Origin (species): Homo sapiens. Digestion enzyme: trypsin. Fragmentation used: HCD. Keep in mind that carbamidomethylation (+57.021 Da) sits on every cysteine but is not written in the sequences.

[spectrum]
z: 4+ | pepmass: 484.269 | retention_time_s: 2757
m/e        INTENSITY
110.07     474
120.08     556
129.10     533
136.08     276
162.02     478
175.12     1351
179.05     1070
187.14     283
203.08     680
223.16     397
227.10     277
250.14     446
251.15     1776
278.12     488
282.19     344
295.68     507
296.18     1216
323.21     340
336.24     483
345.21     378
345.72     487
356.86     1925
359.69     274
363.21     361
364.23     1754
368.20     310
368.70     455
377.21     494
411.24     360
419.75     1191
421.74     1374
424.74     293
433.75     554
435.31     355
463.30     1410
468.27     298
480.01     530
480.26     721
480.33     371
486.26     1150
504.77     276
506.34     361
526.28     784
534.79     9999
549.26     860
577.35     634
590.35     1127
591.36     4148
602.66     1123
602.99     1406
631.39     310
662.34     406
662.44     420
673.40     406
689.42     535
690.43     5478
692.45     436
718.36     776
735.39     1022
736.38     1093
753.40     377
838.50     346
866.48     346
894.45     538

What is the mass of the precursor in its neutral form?
1933.047 Da, from (m/z − 1.00728) × 4.

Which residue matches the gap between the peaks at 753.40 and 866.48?
The separation is 113.08, consistent with leucine or isoleucine (L/I) at residue mass 113.08.

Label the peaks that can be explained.
534.79: y9^2; 356.86: y9^3; 602.99: y15^3+i; 421.74: y7^2; 175.12: y1; 486.26: y8^2; 602.66: y15^3; 736.38: b6-NH3; 735.39: b6-H2O; 526.28: y9-NH3^2; 480.26: precursor-NH3^4+i; 120.08: F immonium; 433.75: b7^2; 480.01: precursor-NH3^4; 377.21: b6^2; 110.07: H immonium; 368.70: b6-NH3^2; 753.40: b6; 866.48: b7; 838.50: a7; 368.20: b6-H2O^2; 468.27: y4; 424.74: b7-H2O^2; 227.10: internal PE; 136.08: Y immonium

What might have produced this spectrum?
1) KYRGFTIPEAFRGVHR - 0.99

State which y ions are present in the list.
y1, y4, y7, y8, y9 and y15.

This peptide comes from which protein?
Chloride intracellular channel protein 1 (CLIC1, O00299), residues 193 to 208.